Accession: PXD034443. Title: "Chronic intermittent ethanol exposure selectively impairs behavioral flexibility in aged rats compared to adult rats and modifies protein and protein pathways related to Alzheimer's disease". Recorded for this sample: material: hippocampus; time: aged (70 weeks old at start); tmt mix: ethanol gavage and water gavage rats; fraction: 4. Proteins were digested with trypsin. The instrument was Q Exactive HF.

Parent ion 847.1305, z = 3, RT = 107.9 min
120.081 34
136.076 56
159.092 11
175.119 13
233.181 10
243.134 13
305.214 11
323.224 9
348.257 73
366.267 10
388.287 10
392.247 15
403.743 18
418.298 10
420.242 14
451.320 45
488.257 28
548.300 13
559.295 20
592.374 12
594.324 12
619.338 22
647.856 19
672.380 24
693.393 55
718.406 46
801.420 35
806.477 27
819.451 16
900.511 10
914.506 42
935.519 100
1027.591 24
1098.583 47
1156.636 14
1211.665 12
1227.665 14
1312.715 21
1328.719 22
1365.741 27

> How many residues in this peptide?
Residues: 21.

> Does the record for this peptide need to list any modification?
Yes, it has a TMTpro tag on the N-terminus and oxidation on M1.

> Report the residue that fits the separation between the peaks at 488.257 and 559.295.
The gap equals 71.038 and corresponds to alanine (A), which has a residue mass of 71.037.

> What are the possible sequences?
#1 (tmtpro)-M(ox)AAVLEYLTAEILELAGNAAR, 99%

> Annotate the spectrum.
immonium Y: 136.076
y1: 175.119
int(LE): 243.134
whole tag: 305.214
y5: 488.257
y6: 559.295
b3: 594.324
y7: 672.380
b4: 693.393
y8: 801.420
b5: 806.477
y9: 914.506
b6: 935.519
y10: 1027.591
b7: 1098.583
y11: 1156.636
b8: 1211.665
y12: 1227.665
b9: 1312.715
y13: 1328.719
b10-H2O: 1365.741

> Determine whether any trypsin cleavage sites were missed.
It has none.

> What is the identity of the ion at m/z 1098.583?
That's b7 at m/z 1098.583, in other words the first 7 residues (MAAVLEY), charge 1+.

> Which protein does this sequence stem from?
Core histone macro-H2A.1 (Macroh2a1, Q02874), residues 49 to 69 (shared; other genes: 7).

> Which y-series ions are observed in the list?
y1, y5, y6, y7, y8, y9, y10, y11, y12 and y13.